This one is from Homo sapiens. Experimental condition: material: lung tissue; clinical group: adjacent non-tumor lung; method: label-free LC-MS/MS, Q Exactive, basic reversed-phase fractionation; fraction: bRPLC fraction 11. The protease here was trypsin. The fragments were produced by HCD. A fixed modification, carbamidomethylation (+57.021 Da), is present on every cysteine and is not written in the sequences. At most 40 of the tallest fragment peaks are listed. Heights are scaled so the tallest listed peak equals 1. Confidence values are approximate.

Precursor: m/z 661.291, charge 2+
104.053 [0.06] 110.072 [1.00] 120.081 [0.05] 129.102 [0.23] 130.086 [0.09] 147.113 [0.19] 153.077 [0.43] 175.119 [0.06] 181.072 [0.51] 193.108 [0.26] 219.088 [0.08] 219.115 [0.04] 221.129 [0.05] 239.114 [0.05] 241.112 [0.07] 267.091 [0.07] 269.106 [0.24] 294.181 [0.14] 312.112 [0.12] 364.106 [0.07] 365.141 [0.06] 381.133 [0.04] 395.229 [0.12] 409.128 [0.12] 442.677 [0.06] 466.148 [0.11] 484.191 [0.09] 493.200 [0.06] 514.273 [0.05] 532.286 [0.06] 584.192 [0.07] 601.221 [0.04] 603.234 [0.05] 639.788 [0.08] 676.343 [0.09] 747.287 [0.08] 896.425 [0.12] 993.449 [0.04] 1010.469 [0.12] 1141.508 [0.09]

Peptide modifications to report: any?
Yes, it carries carbamylation on the N-terminus.

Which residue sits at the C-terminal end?
Lysine (K).

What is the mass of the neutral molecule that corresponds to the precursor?
1320.567 Da, which is the difference m/z − 1.00728 multiplied by 2.

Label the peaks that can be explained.
imm(M) 104.053
imm(H) 110.072
imm(F) 120.081
y1-H2O 129.102
y1-NH3 130.086
y1 147.113
a1 153.077
b1 181.072
int HT 239.114
y2 294.181
b2 312.112
y3 395.229
b3-NH3 409.128
b4-NH3 466.148
y4-H2O 514.273
y4 532.286
y6 676.343
y8 896.425
y9-NH3 993.449
y9 1010.469
y10 1141.508

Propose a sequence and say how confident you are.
{"(+43.01)-HMNGYGSHTFK": "secure, 99%"}

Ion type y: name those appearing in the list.
y1, y2, y3, y4, y6, y8, y9 and y10.

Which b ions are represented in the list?
b1 and b2.

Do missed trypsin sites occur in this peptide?
None.